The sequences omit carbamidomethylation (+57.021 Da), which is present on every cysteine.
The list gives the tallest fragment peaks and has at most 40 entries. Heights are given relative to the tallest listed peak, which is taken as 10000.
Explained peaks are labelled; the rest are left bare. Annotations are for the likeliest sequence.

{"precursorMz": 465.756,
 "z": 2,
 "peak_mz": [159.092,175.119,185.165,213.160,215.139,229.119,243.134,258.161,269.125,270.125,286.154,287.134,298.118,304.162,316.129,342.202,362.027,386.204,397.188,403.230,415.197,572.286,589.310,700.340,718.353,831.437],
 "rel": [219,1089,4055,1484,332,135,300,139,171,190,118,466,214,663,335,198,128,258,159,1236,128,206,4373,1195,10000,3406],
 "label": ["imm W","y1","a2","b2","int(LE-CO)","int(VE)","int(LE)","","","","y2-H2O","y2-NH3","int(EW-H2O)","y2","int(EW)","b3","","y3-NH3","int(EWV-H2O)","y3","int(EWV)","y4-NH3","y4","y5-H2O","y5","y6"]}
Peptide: VLEWVER
Match confidence: very high
Modifications: none
Elemental formula: C43H67N11O12
Theoretical neutral mass: 929.4971 Da
Backbone bonds with an ion: 6 of 6
Protein match: Phosphoserine aminotransferase (LOC113500574, A0A7E5W997)
Protein positions: 249-255
Taxon: Trichoplusia ni
Order not fixed by the main ion series: none

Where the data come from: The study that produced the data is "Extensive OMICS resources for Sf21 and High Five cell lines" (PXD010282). Species listed for the study: Spodoptera frugiperda and Trichoplusia ni. The protease used was trypsin. Note that fragments of known charge are reported as if singly charged.